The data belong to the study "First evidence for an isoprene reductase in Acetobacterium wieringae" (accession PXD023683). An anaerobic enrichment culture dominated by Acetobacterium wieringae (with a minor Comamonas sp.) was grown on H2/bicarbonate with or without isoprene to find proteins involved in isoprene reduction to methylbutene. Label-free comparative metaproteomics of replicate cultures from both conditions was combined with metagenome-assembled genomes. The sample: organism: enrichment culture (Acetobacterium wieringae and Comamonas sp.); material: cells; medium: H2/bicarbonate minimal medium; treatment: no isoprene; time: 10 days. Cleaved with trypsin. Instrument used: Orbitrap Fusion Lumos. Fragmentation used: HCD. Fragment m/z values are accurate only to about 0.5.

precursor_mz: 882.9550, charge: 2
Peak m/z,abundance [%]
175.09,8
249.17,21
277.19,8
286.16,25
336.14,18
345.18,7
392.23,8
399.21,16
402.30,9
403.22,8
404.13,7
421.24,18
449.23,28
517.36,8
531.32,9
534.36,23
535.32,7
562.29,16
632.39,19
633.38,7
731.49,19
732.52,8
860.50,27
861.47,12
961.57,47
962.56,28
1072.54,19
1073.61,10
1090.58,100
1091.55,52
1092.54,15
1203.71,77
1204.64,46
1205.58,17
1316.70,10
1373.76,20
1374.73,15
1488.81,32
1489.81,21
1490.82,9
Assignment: IYDGLIETEVTEVQR (prob. 0.99)
Chemical formula: C77H125N19O28 | Calculated monoisotopic mass: 1763.8941 Da | Intensity explained: 87% | Bonds covered: 12 of 14 | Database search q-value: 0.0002 | Measured neutral mass: 1763.895 Da | Stretches of unproven order: I1-Y2, V13-Q14
Labelled peaks:
m/z 175.09: y1
m/z 249.17: a2
m/z 277.19: b2
m/z 286.16: y2-NH3
m/z 392.23: b3
m/z 402.30: y3
m/z 421.24: a4
m/z 449.23: b4
m/z 531.32: y4
m/z 534.36: a5
m/z 562.29: b5
m/z 632.39: y5
m/z 633.38: y5 13C
m/z 731.49: y6
m/z 732.52: y6 13C
m/z 860.50: y7
m/z 861.47: y7 13C
m/z 961.57: y8
m/z 962.56: y8 13C
m/z 1072.54: y9-H2O
m/z 1073.61: y9-H2O 13C
m/z 1090.58: y9
m/z 1091.55: y9 13C
m/z 1203.71: y10
m/z 1204.64: y10 13C
m/z 1316.70: y11
m/z 1373.76: y12
m/z 1374.73: y12 13C
m/z 1488.81: y13
m/z 1489.81: y13 13C